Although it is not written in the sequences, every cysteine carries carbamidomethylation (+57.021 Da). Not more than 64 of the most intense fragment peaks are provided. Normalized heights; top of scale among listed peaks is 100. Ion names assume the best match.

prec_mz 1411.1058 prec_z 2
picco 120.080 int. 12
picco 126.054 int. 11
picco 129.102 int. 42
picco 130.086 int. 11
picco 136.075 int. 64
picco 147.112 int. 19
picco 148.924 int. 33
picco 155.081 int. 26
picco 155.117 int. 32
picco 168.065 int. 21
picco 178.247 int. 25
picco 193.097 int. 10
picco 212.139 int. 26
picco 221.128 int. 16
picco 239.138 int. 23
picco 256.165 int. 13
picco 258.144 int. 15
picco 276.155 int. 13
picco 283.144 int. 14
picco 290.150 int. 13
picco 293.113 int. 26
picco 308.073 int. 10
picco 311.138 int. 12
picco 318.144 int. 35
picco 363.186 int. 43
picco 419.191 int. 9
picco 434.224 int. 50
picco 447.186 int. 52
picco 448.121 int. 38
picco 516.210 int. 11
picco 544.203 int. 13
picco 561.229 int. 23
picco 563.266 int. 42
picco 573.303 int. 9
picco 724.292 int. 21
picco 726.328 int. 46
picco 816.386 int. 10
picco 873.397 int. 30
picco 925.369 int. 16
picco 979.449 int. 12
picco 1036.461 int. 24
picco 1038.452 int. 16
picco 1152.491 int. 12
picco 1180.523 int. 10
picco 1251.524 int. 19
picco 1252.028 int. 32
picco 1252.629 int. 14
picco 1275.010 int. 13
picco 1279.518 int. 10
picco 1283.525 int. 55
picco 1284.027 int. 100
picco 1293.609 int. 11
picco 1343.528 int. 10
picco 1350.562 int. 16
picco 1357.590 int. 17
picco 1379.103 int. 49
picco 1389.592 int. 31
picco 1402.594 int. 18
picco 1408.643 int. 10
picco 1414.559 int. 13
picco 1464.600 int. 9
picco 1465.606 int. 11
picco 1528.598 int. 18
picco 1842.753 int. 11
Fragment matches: 147.112: y1 | 276.155: y2 | 363.186: y3 | 434.224: y4 | 563.266: y5 | 726.328: y6 | 873.397: y7 | 1036.461: y8 | 1343.528: y10 | 1414.559: y11 | 1528.598: y12 | 1842.753: y15 | 1283.525: y21 2+ | 256.165: b2 | 573.303: b5 | 816.386: b7 | 979.449: b8 | 1180.523: b10 | 1293.609: b11 | 129.102: y1-H2O | 130.086: y1-NH3 | 258.144: y2-H2O | 1350.562: y11-CH4SO | 1464.600: y12-CH4SO | 1251.524: y21-CH4SO 2+ | 1275.010: y21-NH3 2+ | 239.138: b2-NH3 | 1379.103: precursor-CH4SO 2+ | 1402.594: precursor-NH3 2+ | 155.081: int(PG) | 283.144: int(YF-CO) | 293.113: int(YE) | 308.073: int(CM(ox)) | 311.138: int(YF) | 318.144: int(PGY) | 447.186: int(PGYE) | 561.229: int(PGYEN) | 724.292: int(PGYENY) | 120.080: immonium F | 136.075: immonium Y | 1252.028: y21-CH4SO 2+ isotope | 1284.027: y21 2+ isotope | 1465.606: y12-CH4SO isotope
Call: (+26)-TKPGYENYSNLNACM(ox)YFYEASEK (confidence 65%); alternatively something else (confidence 35%)
Precursor neutral mass: 2820.197 Da

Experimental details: organism=Prevotella intermedia ATCC 25611 = DSM 20706. Sample details: strain: ATCC 25611. Digestion: trypsin. The spectra were recorded on Orbitrap Fusion Lumos.